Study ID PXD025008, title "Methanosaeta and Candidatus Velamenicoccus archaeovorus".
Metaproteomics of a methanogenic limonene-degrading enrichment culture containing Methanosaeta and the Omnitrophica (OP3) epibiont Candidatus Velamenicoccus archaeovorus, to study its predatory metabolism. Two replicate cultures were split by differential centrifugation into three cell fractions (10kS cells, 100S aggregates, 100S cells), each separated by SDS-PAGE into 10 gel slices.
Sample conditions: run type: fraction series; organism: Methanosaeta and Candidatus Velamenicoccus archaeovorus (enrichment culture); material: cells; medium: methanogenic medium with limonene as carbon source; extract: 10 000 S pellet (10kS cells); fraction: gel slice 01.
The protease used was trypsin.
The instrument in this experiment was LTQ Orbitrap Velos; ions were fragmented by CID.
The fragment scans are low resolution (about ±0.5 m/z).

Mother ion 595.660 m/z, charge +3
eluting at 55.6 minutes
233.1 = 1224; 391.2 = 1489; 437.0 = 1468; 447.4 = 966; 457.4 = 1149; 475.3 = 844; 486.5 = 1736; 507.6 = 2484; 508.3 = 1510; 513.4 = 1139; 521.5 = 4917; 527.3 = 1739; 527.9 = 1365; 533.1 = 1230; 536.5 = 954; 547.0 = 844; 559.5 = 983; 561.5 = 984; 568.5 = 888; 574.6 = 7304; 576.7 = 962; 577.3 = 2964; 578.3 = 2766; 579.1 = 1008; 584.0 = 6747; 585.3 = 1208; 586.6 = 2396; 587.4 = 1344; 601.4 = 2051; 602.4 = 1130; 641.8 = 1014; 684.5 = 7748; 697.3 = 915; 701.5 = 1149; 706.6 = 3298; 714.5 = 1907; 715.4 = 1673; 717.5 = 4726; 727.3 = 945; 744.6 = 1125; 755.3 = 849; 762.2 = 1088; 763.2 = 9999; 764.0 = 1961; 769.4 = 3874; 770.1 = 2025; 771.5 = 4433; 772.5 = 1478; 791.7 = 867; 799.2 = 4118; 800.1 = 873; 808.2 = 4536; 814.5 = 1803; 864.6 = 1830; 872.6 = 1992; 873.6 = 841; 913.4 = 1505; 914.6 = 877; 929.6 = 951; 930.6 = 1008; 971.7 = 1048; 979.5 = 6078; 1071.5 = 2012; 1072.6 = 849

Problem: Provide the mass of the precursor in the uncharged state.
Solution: Neutral mass: 1783.958 Da; formula: (m/z − 1.00728) × 3.

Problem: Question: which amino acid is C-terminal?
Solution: Lysine, i.e. K.

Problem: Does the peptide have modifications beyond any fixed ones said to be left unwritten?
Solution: The answer is no.

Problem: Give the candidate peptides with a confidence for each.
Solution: GISESQIVVTGIPLDEK (99%)

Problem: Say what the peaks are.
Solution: 391.2 -> y3, 601.4 -> y5, 714.5 -> y6, 771.5 -> y7, 872.6 -> y8, 437.0 -> y8(2+), 971.7 -> y9, 486.5 -> y9(2+), 808.2 -> y15(2+), 864.6 -> y16(2+), 814.5 -> b8, 457.4 -> b9(2+), 585.3 -> b6-NH3, 772.5 -> y7+i, 873.6 -> y8+i

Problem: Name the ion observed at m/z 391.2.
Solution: m/z 391.2 represents y3, namely the last 3 residues (DEK), charge 1+.